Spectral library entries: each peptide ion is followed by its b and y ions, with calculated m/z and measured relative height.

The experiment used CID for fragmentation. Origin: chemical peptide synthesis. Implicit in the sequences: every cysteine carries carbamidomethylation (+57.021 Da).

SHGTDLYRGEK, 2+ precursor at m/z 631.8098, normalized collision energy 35
225.098[438] b2;
282.120[70] b3;
333.177[53] y3;
383.167[35] b4;
489.278[53] y4;
494.236[18] b9(2+);
498.194[298] b5;
519.764[105] y9(2+);
558.757[316] b10(2+);
588.294[175] y10(2+);
611.278[88] b6;
652.341[105] y5;
765.425[404] y6;
774.342[53] b7;
880.452[140] y7;
930.443[70] b8;
981.500[140] y8;
987.464[18] b9;
1038.521[1000] y9;
1116.507[105] b10

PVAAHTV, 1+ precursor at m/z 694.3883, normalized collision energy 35
268.166[58] b3;
339.203[81] b4;
356.193[302] y3;
427.230[105] y4;
476.262[1000] b5;
498.267[256] y5;
577.309[419] b6;
597.336[23] y6

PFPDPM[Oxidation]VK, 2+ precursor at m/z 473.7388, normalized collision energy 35
245.128[360] b2;
246.181[30] y2;
351.678[50] y6(2+);
425.212[40] y7(2+);
457.208[110] b4;
490.269[190] y4;
702.349[1000] y6;
849.417[10] y7

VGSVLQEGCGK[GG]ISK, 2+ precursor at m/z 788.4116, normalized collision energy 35
234.145[70] y2;
244.129[50] b3;
343.198[40] b4;
347.229[210] y3;
432.224[10] y7(2+);
456.282[130] b5;
496.745[20] y8(2+);
560.774[80] y9(2+);
584.340[80] b6;
589.367[100] y4;
615.301[40] b11(2+);
617.316[190] y10(2+);
646.388[250] y5;
666.851[200] y11(2+);
671.843[30] b12(2+);
710.367[210] y12(2+);
713.383[290] b7;
715.359[90] b13(2+);
738.877[110] y13(2+);
770.404[560] b8;
806.419[160] y6;
863.440[1000] y7;
930.435[60] b9;
987.456[20] b10;
992.483[830] y8;
1120.542[660] y9;
1229.594[230] b11;
1233.626[390] y10;
1342.678[290] b12;
1429.710[100] b13

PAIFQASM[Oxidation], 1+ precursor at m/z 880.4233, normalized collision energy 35
253.085[20] y2;
282.181[90] b3;
324.122[60] y3;
429.250[110] b4;
452.181[160] y4;
557.308[570] b5;
599.249[380] y5;
628.345[1000] b6;
712.333[140] y6;
715.377[650] b7

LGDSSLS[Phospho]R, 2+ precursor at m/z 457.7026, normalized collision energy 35
171.113[480] b2;
175.119[610] y1;
271.620[210] y4(2+);
286.140[1000] b3;
315.136[120] y5(2+);
342.117[180] y2;
373.172[420] b4;
401.161[120] y7(2+);
460.204[10] b5;
542.233[240] y4;
573.288[40] b6;
629.265[400] y5;
740.286[490] b7;
744.292[690] y6;
801.314[640] y7

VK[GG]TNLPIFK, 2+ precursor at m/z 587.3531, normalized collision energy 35
252.663[100] y4(2+);
294.181[100] y2;
342.214[180] b2;
384.224[10] b6(2+);
407.265[10] y3;
440.766[20] b7(2+);
443.261[80] b3;
504.318[440] y4;
537.819[320] y8(2+);
557.304[30] b4;
617.402[50] y5;
670.388[200] b5;
731.445[140] y6;
832.493[1000] y7;
880.525[110] b7;
1027.594[150] b8

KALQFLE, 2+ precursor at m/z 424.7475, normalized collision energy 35
148.060[370] y1;
200.139[20] b2;
261.145[150] y2;
294.679[20] b5(2+);
313.223[70] b3;
351.221[210] b6(2+);
408.213[320] y3;
441.282[250] b4;
536.271[80] y4;
588.350[260] b5;
649.356[60] y5;
701.434[1000] b6